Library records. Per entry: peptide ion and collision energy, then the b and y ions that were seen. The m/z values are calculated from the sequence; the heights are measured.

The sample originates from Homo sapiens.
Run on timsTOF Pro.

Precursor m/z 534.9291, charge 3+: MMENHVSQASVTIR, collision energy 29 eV
#1 288.203(75) <y2>
#2 389.251(100) <y3>
#3 488.319(64) <y4>
#4 575.351(98) <y5>
#5 606.328(40) <y11^2>
#6 646.388(91) <y6>
#7 670.849(74) <y12^2>
#8 774.447(17) <y7>
#9 829.333(41) <b7>
#10 861.479(37) <y8>
#11 960.547(50) <y9>
#12 1097.606(55) <y10>

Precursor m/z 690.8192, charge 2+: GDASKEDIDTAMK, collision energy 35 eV
#1 244.093(2) <b3>
#2 278.153(26) <y2>
#3 331.125(19) <b4>
#4 349.190(32) <y3>
#5 450.238(45) <y4>
#6 459.220(45) <b5>
#7 565.265(59) <y5>
#8 588.262(29) <b6>
#9 678.349(39) <y6>
#10 703.289(55) <b7>
#11 793.376(52) <y7>
#12 816.373(34) <b8>
#13 922.419(100) <y8>
#14 931.400(42) <b9>
#15 1032.448(32) <b10>
#16 1050.514(41) <y9>
#17 1103.485(32) <b11>
#18 1137.546(12) <y10>
#19 1208.583(10) <y11>
#20 1234.526(21) <b12>

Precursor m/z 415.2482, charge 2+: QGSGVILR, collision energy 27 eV
#1 288.203(100) <y2>
#2 401.287(88) <y3>
#3 500.355(76) <y4>
#4 557.377(48) <y5>
#5 644.409(80) <y6>
#6 701.430(53) <y7>

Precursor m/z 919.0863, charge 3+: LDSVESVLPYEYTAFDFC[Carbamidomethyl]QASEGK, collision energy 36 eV
#1 333.177(62) <y3>
#2 390.171(36) <y7^2>
#3 463.705(74) <y8^2>
#4 491.246(76) <y5>
#5 594.753(86) <y10^2>
#6 619.305(35) <y6>
#7 730.362(76) <b7>
#8 779.335(49) <y7>
#9 843.446(37) <b8>
#10 926.404(58) <y8>
#11 940.499(55) <b9>
#12 956.907(47) <y16^2>
#13 1013.449(76) <y17^2>
#14 1041.431(22) <y9>
#15 1188.499(31) <y10>
#16 1232.604(100) <b11>
#17 1259.536(32) <y11>
#18 1360.584(26) <y12>

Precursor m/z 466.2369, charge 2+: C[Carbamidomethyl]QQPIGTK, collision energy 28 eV
#1 289.096(49) <b2>
#2 305.182(59) <y3>
#3 417.155(26) <b3>
#4 515.319(100) <y5>
#5 643.377(38) <y6>
#6 771.436(27) <y7>

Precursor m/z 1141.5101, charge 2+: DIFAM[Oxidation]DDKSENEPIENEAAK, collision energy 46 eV
#1 418.230(100) <y4>
#2 447.224(98) <b4>
#3 532.273(27) <y5>
#4 709.286(50) <b6>
#5 1039.440(54) <b9>
#6 1168.483(43) <b10>
#7 1573.734(33) <y14>

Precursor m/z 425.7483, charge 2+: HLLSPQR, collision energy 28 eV
#1 251.150(23) <b2>
#2 400.230(55) <y3>
#3 451.266(43) <b4>
#4 487.262(32) <y4>
#5 600.346(100) <y5>
#6 676.378(18) <b6>
#7 713.430(43) <y6>

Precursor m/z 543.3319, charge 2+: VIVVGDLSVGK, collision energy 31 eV
#1 303.203(34) <y3>
#2 312.228(22) <b3>
#3 390.235(38) <y4>
#4 503.319(34) <y5>
#5 583.345(17) <b6>
#6 618.346(43) <y6>
#7 675.367(68) <y7>
#8 774.436(100) <y8>
#9 873.504(58) <y9>
#10 986.588(11) <y10>

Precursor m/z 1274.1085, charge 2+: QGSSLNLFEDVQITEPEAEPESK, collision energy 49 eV
#1 460.240(100) <y4>
#2 589.283(44) <y5>
#3 700.362(48) <b7>
#4 886.415(36) <y8>
#5 1116.505(31) <y10>
#6 1229.590(6) <y11>
#7 1318.627(32) <b12>
#8 1431.711(21) <b13>

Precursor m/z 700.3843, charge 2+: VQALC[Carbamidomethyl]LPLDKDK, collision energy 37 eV
#1 228.134(100) <b2>
#2 299.171(59) <b3>
#3 390.235(39) <y3>
#4 505.262(37) <y4>
#5 715.398(44) <y6>
#6 828.483(42) <y7>
#7 988.513(38) <y8>
#8 1010.534(35) <b9>
#9 1101.597(28) <y9>
#10 1172.634(47) <y10>

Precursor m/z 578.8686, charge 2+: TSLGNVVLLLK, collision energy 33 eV
#1 260.197(97) <y2>
#2 373.281(56) <y3>
#3 486.365(72) <y4>
#4 585.433(81) <y5>
#5 684.502(100) <y6>
#6 784.456(42) <b8>
#7 798.545(97) <y7>
#8 855.566(78) <y8>
#9 968.650(52) <y9>
#10 1055.682(69) <y10>

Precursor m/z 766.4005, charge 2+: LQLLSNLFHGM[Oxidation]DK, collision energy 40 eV
#1 242.150(97) <b2>
#2 355.234(100) <b3>
#3 409.175(70) <y3>
#4 603.255(50) <y5>
#5 750.324(95) <y6>
#6 782.477(8) <b7>
#7 863.408(58) <y7>
#8 977.451(53) <y8>
#9 1064.483(40) <y9>
#10 1177.567(33) <y10>
#11 1290.651(59) <y11>
#12 1385.688(74) <b12>

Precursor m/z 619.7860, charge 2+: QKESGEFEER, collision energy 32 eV
#1 304.162(100) <y2>
#2 433.204(93) <y3>
#3 530.257(82) <b5>
#4 709.315(54) <y5>
#5 766.337(78) <y6>
#6 853.369(58) <y7>
#7 982.411(23) <y8>

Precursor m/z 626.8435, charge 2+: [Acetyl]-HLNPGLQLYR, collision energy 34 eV
#1 451.266(100) <y3>
#2 561.278(84) <b5>
#3 579.325(96) <y4>
#4 674.362(58) <b6>
#5 692.409(76) <y5>
#6 802.421(40) <b7>
#7 1078.568(33) <b9>